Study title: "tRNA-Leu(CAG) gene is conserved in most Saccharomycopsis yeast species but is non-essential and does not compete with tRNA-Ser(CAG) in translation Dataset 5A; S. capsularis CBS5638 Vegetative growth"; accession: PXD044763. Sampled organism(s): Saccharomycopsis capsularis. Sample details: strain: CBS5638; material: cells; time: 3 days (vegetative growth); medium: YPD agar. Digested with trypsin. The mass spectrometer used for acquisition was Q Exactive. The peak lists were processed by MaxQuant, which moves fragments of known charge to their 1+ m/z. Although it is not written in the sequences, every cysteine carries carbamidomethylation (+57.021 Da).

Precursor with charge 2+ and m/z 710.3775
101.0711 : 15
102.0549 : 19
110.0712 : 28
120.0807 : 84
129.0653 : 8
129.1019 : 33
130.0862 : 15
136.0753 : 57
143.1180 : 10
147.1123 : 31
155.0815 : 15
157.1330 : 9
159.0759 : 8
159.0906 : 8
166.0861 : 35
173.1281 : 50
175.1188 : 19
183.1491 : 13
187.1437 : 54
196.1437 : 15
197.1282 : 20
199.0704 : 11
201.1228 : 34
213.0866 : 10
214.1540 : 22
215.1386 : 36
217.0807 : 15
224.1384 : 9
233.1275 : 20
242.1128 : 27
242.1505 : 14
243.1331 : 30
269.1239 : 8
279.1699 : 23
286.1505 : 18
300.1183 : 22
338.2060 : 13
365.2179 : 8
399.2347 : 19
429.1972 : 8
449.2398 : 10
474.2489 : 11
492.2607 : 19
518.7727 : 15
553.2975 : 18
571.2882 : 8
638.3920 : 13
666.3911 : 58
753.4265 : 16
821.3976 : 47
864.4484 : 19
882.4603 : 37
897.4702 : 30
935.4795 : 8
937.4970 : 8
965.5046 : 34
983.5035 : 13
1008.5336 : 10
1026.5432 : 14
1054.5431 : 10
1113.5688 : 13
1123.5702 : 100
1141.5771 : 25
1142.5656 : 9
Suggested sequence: ERLPGISETASIF
Confidence: 99%
PTMs: none
Calculated mass: 1418.7405 Da
Intensity explained: 40%
Backbone bonds with an ion: 9 of 12
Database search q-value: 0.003
Neutral mass: 1418.740 Da
Fragment assignments:
m/z 102.0549: a1
m/z 120.0807: imm(F)
m/z 166.0861: y1
m/z 269.1239: b2-NH3
m/z 279.1699: y2
m/z 286.1505: b2
m/z 399.2347: b3
m/z 492.2607: b9(2+)
m/z 518.7727: b10-H2O(2+)
m/z 571.2882: b11(2+)
m/z 638.3920: a6
m/z 666.3911: b6
m/z 753.4265: b7
m/z 864.4484: b8-H2O
m/z 882.4603: b8
m/z 965.5046: b9-H2O
m/z 983.5035: b9
m/z 1054.5431: b10
m/z 1123.5702: b11-H2O
m/z 1141.5771: b11